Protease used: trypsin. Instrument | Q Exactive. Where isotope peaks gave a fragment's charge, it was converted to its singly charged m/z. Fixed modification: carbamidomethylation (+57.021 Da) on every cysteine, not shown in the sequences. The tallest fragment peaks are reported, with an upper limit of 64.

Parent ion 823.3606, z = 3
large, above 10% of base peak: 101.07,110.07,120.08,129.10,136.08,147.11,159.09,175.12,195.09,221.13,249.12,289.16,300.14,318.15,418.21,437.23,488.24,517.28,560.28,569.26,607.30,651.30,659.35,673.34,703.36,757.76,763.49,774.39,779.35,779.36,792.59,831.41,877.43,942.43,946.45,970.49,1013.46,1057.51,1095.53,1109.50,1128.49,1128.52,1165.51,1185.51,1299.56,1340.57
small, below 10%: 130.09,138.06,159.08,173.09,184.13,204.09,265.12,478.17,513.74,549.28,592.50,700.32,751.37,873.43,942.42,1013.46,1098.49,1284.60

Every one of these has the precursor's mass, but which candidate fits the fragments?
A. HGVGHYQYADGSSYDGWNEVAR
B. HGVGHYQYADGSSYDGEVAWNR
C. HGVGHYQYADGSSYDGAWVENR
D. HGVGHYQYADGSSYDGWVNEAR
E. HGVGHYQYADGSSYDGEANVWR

C; HGVGHYQYADGSSYDGAWVENR. Series b and y, matched ions: 14 for A, 15 for B, 18 for C, 14 for D and 14 for E.

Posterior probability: 99%
Assigned peaks: Q immonium = 101.07 | H immonium = 110.07 | Y immonium = 136.08 | W immonium = 159.09 | y1 = 175.12 | b2 = 195.09 | y2 = 289.16 | y3 = 418.21 | b5 = 488.24 | y4 = 517.28 | b6 = 651.30 | y5 = 703.36 | a7 = 751.37 | y6 = 774.39 | b7 = 779.36 | y7 = 831.41 | b8 = 942.42 | y8 = 946.45 | b9 = 1013.46 | y9 = 1109.50 | b10 = 1128.49 | b11 = 1185.51 | y12 = 1340.57